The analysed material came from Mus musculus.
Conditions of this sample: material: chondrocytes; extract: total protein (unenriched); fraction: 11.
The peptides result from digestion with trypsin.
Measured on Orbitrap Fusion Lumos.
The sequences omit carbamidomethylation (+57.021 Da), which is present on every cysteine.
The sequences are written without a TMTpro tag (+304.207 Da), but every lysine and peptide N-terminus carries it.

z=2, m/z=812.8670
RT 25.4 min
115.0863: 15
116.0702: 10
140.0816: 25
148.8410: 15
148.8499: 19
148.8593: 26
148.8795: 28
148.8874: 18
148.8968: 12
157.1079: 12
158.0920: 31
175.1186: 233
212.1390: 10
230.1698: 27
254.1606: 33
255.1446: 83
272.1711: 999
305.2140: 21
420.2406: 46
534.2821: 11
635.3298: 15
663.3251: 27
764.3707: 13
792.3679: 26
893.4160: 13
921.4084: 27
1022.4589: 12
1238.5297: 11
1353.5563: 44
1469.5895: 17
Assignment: DNEEETTDDPR, 99%
Modified residues: only the fixed ones; Chemical formula: C58[13C]7H102N16[15N]2O30; Error: +0.6 ppm; Backbone bonds with an ion: 9 of 10; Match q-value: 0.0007; Order not fixed by the main ion series: T7-D8
Matched peaks: 175.1186: y1, 272.1711: y2, 420.2406: b1, 534.2821: b2, 663.3251: b3, 792.3679: b4, 921.4084: b5, 1022.4589: b6, 1238.5297: b8, 1353.5563: b9, 157.1079: y1-H2O, 158.0920: y1-NH3, 254.1606: y2-H2O, 255.1446: y2-NH3, 635.3298: a3, 764.3707: a4, 893.4160: a5, 305.2140: cleaved tag